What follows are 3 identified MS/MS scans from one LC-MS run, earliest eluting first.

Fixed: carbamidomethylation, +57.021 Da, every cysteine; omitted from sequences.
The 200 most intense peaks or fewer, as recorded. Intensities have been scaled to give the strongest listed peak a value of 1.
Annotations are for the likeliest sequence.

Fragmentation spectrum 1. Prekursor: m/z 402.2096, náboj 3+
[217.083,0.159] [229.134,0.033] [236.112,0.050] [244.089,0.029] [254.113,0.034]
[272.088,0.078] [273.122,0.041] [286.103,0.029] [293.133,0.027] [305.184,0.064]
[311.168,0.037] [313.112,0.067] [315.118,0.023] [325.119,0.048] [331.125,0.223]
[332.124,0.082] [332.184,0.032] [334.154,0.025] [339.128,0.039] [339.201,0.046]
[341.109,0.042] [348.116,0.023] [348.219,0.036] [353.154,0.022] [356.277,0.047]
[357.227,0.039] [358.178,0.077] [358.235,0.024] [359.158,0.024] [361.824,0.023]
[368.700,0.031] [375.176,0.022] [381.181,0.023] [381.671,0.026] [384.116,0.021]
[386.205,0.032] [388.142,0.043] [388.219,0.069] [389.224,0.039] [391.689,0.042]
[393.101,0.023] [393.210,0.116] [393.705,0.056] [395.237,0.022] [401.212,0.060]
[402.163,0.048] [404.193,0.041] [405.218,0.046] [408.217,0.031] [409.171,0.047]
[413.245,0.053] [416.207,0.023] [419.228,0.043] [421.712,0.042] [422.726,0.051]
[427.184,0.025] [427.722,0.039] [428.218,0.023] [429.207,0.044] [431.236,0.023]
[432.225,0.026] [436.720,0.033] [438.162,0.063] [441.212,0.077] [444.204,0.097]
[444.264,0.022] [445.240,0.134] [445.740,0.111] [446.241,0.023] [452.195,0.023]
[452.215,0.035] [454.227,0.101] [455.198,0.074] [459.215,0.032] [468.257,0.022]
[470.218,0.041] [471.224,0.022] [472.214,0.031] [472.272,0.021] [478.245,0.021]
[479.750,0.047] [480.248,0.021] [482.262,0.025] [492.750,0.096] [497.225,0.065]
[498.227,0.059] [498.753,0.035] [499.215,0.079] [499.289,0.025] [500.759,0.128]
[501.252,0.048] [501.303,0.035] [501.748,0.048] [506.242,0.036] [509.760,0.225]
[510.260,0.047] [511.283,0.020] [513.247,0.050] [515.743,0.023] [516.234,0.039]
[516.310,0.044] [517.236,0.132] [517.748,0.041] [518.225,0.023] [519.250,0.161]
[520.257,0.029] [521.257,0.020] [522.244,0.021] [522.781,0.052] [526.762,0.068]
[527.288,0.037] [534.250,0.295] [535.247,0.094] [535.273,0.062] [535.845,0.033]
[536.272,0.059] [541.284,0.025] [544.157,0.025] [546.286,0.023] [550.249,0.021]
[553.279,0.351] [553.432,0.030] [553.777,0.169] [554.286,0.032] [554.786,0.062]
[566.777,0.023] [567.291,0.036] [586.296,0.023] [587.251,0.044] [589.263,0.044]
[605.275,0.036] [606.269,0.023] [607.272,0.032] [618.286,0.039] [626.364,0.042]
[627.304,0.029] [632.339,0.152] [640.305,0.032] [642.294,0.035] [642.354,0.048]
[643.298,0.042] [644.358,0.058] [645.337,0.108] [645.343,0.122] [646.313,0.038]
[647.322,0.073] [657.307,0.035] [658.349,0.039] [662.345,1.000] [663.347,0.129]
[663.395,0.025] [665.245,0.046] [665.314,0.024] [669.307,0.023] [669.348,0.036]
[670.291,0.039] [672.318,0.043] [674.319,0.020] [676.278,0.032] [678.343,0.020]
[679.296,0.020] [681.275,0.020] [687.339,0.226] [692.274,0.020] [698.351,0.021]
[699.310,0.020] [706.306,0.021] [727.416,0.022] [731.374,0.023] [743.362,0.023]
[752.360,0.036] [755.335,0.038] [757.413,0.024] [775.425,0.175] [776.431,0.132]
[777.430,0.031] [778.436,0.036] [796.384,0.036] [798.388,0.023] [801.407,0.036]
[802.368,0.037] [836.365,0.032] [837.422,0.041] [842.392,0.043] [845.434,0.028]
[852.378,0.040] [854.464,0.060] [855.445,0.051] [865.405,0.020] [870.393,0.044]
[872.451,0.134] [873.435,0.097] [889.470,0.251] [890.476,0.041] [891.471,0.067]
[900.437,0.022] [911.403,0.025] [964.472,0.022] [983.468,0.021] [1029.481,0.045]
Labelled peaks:
305.184 → y(3)+
313.112 → internal SEN-H2O
331.125 → internal SEN
388.219 → y(7)++
393.705 → b(7)++
401.212 → y(4)-H2O+
419.228 → y(4)+
436.720 → y(8)-NH3++
445.240 → y(8)++
445.740 → y(8)++ isotope
446.241 → y(8)++ 2nd isotope
500.759 → y(9)-H2O++
501.252 → b(9)++
509.760 → y(9)++
510.260 → y(9)++ isotope
516.234 → y(5)-H2O+
534.250 → y(5)+
553.279 → y(10)++
553.777 → y(10)++ isotope
662.345 → y(6)+
663.347 → y(6)+ isotope
757.413 → y(7)-H2O+
775.425 → y(7)+
776.431 → y(7)+ isotope
777.430 → y(7)+ 2nd isotope
872.451 → y(8)-NH3+
889.470 → y(8)+
890.476 → y(8)+ isotope
900.437 → b(8)+
983.468 → b(9)-H2O+
Ranking: {"VSENLKDNTGK": 0.99}
PTMs: none

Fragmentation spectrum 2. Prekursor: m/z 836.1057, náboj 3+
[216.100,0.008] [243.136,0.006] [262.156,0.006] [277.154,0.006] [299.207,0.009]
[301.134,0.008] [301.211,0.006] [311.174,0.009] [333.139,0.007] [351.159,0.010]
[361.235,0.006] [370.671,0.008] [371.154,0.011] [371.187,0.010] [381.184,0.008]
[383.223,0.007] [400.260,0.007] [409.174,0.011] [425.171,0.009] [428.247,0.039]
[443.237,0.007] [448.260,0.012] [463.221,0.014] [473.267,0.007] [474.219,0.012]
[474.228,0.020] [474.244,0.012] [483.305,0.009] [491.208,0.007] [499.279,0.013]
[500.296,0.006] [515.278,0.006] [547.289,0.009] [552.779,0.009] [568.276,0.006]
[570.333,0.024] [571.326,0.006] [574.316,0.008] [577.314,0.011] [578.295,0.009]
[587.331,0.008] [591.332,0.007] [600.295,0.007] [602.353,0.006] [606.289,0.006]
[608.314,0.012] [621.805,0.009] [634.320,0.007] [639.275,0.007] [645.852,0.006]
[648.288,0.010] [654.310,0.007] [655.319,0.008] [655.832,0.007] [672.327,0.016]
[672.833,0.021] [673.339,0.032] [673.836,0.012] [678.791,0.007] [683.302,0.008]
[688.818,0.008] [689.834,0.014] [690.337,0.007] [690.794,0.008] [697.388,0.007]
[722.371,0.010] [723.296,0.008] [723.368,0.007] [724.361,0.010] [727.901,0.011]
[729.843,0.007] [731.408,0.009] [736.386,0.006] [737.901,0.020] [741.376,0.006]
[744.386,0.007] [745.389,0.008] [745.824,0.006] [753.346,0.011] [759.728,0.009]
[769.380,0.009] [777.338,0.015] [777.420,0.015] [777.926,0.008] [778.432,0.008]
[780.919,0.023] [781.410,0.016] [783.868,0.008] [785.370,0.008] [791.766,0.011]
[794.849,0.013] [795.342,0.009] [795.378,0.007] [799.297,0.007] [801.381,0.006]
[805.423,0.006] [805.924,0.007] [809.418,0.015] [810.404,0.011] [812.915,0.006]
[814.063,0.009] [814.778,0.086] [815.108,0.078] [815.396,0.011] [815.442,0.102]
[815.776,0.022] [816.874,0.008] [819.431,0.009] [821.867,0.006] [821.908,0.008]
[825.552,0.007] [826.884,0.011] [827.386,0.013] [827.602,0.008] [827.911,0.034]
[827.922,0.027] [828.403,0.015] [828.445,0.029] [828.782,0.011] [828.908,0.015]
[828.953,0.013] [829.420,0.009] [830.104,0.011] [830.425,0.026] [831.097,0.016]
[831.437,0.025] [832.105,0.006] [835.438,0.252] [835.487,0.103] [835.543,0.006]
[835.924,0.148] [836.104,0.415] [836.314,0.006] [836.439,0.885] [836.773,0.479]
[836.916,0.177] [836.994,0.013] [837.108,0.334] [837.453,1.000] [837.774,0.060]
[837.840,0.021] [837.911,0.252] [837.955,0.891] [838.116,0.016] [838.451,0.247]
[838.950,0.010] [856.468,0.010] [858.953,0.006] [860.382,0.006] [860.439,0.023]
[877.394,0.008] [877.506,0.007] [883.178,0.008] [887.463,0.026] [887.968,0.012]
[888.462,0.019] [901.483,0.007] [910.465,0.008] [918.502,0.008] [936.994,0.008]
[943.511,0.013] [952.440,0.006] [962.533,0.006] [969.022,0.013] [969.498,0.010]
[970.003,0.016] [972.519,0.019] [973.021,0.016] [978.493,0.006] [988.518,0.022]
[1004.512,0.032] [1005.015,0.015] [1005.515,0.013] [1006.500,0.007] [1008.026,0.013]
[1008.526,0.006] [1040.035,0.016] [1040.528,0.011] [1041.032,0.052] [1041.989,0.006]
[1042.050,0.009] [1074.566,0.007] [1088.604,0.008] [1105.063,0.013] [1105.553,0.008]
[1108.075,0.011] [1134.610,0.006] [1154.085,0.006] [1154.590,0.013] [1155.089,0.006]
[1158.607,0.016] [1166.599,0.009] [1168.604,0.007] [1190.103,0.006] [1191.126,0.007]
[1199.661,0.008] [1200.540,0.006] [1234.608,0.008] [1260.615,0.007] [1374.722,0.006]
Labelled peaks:
277.154 → b(6)-NH3++
299.207 → b(3)+
428.247 → b(4)+
499.279 → b(5)+
600.295 → y(10)-H2O++
777.420 → y(14)-CH4SO++
777.926 → y(14)-CH4SO++ isotope
778.432 → y(14)-CH4SO++ 2nd isotope
809.418 → y(14)++
830.104 → precursor-H2O+++
830.425 → precursor-NH3+++
836.104 → precursor+++
836.439 → precursor+++ isotope
836.773 → precursor+++ 2nd isotope
837.108 → precursor+++ 3rd isotope
858.953 → y(15)++
887.463 → y(16)++
887.968 → y(16)++ isotope
888.462 → y(16)++ 2nd isotope
972.519 → b(10)-H2O+
1004.512 → y(18)++
1005.015 → y(18)++ isotope
1005.515 → y(18)++ 2nd isotope
1040.035 → y(19)++
1040.528 → y(19)++ isotope
1154.085 → y(21)++
1154.590 → y(21)++ isotope
1155.089 → y(21)++ 2nd isotope
1166.599 → b(22)++
Ranking: {"KAVEAAYGVTIVSVNTM[Oxidation]NVRPDR": 0.90}
PTMs: oxidation on M17

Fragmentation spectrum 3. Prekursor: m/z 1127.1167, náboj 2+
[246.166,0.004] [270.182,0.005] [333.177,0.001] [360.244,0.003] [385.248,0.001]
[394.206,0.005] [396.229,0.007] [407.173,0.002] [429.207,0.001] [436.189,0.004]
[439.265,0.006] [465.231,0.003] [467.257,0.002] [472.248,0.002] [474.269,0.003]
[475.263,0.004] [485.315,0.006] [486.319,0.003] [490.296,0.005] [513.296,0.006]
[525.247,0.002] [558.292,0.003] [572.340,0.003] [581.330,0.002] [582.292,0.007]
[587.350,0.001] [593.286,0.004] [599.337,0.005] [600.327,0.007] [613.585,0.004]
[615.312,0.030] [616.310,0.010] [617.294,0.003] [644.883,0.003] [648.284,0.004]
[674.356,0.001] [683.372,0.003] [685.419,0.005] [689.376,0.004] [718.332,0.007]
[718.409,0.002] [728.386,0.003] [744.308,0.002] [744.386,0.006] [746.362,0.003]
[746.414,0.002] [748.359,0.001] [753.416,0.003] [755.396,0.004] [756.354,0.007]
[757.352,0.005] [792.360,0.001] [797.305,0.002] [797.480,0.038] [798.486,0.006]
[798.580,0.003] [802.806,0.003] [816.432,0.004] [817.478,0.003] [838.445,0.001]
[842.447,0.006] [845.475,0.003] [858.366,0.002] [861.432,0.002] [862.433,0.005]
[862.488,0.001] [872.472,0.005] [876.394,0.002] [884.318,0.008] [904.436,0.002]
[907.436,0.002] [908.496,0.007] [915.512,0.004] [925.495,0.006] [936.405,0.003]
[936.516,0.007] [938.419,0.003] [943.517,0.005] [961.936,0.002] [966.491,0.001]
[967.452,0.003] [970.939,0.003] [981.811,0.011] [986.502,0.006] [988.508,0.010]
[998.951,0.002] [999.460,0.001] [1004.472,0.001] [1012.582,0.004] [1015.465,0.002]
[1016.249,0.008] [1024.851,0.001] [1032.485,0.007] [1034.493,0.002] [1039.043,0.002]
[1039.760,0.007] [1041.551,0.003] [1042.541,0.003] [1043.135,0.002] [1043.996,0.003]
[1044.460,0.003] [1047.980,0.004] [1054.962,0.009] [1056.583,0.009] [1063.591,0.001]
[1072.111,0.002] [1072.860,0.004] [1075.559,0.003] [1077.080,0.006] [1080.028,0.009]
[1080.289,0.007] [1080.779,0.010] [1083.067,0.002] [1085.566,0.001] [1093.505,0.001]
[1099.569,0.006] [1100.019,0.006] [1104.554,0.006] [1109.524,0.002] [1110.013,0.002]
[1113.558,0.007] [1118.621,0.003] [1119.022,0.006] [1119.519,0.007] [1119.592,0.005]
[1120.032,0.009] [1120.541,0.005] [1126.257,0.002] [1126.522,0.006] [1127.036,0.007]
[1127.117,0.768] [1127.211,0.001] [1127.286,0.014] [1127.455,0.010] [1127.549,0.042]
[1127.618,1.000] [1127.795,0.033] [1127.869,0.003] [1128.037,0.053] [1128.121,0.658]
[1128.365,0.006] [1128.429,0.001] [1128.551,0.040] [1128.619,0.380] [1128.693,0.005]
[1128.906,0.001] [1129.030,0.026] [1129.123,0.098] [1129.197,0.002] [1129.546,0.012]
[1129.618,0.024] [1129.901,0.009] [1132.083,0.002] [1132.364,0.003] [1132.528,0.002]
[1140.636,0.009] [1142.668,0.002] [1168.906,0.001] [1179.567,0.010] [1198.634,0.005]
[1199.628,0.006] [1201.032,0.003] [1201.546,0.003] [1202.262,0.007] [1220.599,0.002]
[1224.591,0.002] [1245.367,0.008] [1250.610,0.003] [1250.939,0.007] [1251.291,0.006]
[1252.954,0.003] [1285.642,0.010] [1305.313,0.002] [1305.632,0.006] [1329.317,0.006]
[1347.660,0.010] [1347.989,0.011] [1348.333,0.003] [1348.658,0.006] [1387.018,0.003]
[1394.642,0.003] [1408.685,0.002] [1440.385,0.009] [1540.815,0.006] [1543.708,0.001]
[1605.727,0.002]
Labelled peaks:
474.269 → y(4)+
572.340 → a(6)+
587.350 → y(5)+
599.337 → y(11)++
600.327 → b(6)+
797.480 → y(7)+
798.486 → y(7)+ isotope
842.447 → b(8)+
915.512 → a(9)+
925.495 → b(9)-H2O+
943.517 → b(9)+
1041.551 → y(9)+
1056.583 → b(10)+
1118.621 → precursor-NH3++
1127.117 → precursor++
1140.636 → y(10)+
1540.815 → y(14)+
Ranking: {"KAATEVLETLGVEDPILDIAR": 0.90}
PTMs: none
Another precursor seems to contribute: VAVLTDFDGNFSIEMPANADK (2+), giving b(3)+ 270.182, y(3)+ 333.177, b(8)+ 861.432, b(11)+ 1179.567

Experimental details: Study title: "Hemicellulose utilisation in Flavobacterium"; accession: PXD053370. The sample is from Flavobacterium sp. F52. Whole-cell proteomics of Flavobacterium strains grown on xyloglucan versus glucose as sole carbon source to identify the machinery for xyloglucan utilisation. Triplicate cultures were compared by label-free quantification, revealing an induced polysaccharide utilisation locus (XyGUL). Sample details: strain: DSM2064 (UW101); material: whole cells; medium: minimal A medium with xyloglucan. Digest: trypsin. For these measurements the instrument was Orbitrap Fusion.